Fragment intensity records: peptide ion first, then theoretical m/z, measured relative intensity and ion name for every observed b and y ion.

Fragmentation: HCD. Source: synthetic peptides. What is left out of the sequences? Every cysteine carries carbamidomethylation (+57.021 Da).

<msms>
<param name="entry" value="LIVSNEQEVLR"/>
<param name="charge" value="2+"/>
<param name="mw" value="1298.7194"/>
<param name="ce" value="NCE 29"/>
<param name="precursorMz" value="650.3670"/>
<mz_array>175.119 227.175 288.203 326.244 387.271 413.276 444.233 487.749 516.314 537.283 593.825 644.373 773.415 887.458 913.463 974.490 1073.559 1186.643</mz_array>
<intensity_array>6.5 59.9 5.9 5.8 5.3 1.8 2.1 2.3 7.0 7.4 0.7 13.9 11.0 22.2 0.5 84.8 100.0 2.6</intensity_array>
<annotation>"y1" "b2" "y2" "b3" "y3" "b4" "y7++" "y8++" "y4" "y9++" "y10++" "y5" "y6" "y7" "b8" "y8" "y9" "y10"</annotation>
</msms>

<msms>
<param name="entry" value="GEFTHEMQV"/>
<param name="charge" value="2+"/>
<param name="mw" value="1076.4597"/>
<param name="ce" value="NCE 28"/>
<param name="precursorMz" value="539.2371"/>
<mz_array>118.086 187.071 246.145 334.140 351.148 377.185 416.668 435.187 446.205 480.698 572.246 643.287 701.289 744.334 832.329 891.403 960.388</mz_array>
<intensity_array>42.7 61.8 15.5 6.3 2.6 1.7 10.4 1.9 2.0 8.6 9.4 8.0 54.8 11.6 100.0 27.9 61.0</intensity_array>
<annotation>"y1" "b2" "y2" "b3" "b6++" "y3" "b7++" "b4" "y7++" "b8++" "b5" "y5" "b6" "y6" "b7" "y7" "b8"</annotation>
</msms>

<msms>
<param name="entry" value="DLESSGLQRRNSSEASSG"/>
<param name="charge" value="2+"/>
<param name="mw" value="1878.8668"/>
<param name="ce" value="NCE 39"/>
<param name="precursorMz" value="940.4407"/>
<mz_array>163.071 229.118 250.103 358.161 445.193 525.750 571.799 589.246 589.779 628.821 646.321 672.337 674.832 715.853 718.348 761.864 780.374 826.385 859.409 882.927 894.391 902.925 986.490</mz_array>
<intensity_array>34.1 100.0 11.7 36.8 8.5 4.7 8.4 5.4 4.1 10.5 3.3 3.7 10.1 4.5 10.4 52.5 23.5 5.2 3.1 82.4 16.3 4.6 7.1</intensity_array>
<annotation>"y2" "b2" "y3" "b3" "b4" "y10++" "b10++" "b6" "y11++" "b11++" "y12++" "b12++" "y13++" "b13++" "y14++" "y15++" "b14++" "y16++" "b16++" "y17++" "y9" "b17++" "b9"</annotation>
</msms>

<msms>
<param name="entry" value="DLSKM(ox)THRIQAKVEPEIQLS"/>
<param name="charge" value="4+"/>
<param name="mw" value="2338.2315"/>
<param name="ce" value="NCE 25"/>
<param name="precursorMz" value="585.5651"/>
<mz_array>106.050 219.134 229.118 347.193 551.963 589.319 613.819 621.340 627.328 665.023 686.372 707.709 713.385 745.404 762.919 827.441 940.488 948.504 997.030 1061.060</mz_array>
<intensity_array>25.5 22.9 4.5 1.1 1.1 2.1 1.4 1.9 37.3 51.1 4.0 100.0 1.7 16.2 2.0 4.0 2.6 1.5 5.1 1.9</intensity_array>
<annotation>"y1" "y2" "b2" "y3" "b14+++" "y5" "b10++" "y11++" "b16+++" "b17+++" "y6" "b18+++" "b12++" "b19+++" "b13++" "b14++" "b16++" "y16++" "b17++" "b18++"</annotation>
</msms>

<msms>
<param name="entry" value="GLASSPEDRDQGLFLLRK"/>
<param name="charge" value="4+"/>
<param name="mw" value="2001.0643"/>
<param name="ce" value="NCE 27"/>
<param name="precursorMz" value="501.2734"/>
<mz_array>147.113 171.113 242.150 265.195 303.214 329.182 338.729 395.271 416.298 423.782 454.261 487.811 497.276 529.382 529.626 545.324 558.637 578.765 587.648 611.327 623.375 676.450 680.888 745.410 789.535 793.936 837.452 846.556 880.968 974.615 1156.523</mz_array>
<intensity_array>1.8 43.3 7.0 1.0 1.4 1.5 7.1 1.8 5.5 1.7 2.2 4.7 4.0 10.6 100.0 0.5 53.4 1.4 31.9 72.8 3.9 17.6 6.9 9.7 1.2 70.0 23.1 2.5 6.7 0.7 0.8</intensity_array>
<annotation>"y1" "b2" "b3" "y4++" "y2" "b4" "y5++" "y6++" "y3" "y7++" "y11+++" "y8++" "y12+++" "y4" "y13+++" "y9++" "y14+++" "b11++" "y15+++" "y16+++" "y10++" "y5" "y11++" "y12++" "y6" "y13++" "y14++" "y7" "y15++" "y8" "b11"</annotation>
</msms>

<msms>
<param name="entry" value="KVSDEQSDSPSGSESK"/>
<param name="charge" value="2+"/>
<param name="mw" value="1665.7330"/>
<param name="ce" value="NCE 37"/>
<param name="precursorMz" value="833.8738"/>
<mz_array>147.113 228.171 234.145 430.230 450.219 507.241 691.326 778.358 889.390 893.385 976.422 980.417 1439.577</mz_array>
<intensity_array>20.1 16.8 46.1 27.9 14.9 40.2 100.0 75.4 31.1 26.7 25.1 35.2 43.2</intensity_array>
<annotation>"y1" "b2" "y2" "b4" "y4" "y5" "y7" "y8" "b8" "y9" "b9" "y10" "y14"</annotation>
</msms>

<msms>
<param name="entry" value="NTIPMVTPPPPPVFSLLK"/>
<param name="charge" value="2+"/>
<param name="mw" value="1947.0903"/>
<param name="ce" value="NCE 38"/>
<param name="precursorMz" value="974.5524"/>
<mz_array>147.113 216.098 260.197 329.182 460.313 499.308 547.834 596.360 607.381 803.503 900.555 997.608 1094.661 1191.714 1292.761</mz_array>
<intensity_array>6.1 31.8 2.0 13.5 6.4 9.1 12.3 6.0 9.4 12.6 52.7 100.0 74.8 46.1 7.2</intensity_array>
<annotation>"y1" "b2" "y2" "b3" "y4" "y9++" "y10++" "y11++" "y5" "y7" "y8" "y9" "y10" "y11" "y12"</annotation>
</msms>

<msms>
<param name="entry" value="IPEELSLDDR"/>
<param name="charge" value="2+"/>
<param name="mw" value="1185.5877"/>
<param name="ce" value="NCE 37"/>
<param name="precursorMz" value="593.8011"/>
<mz_array>175.119 211.144 290.146 340.187 405.173 469.229 518.257 537.259 605.289 718.373 847.416 976.458 1073.511</mz_array>
<intensity_array>43.7 10.4 87.1 3.8 11.2 17.5 16.0 35.0 67.2 56.4 90.4 100.0 36.7</intensity_array>
<annotation>"y1" "b2" "y2" "b3" "y3" "b4" "y4" "y9++" "y5" "y6" "y7" "y8" "y9"</annotation>
</msms>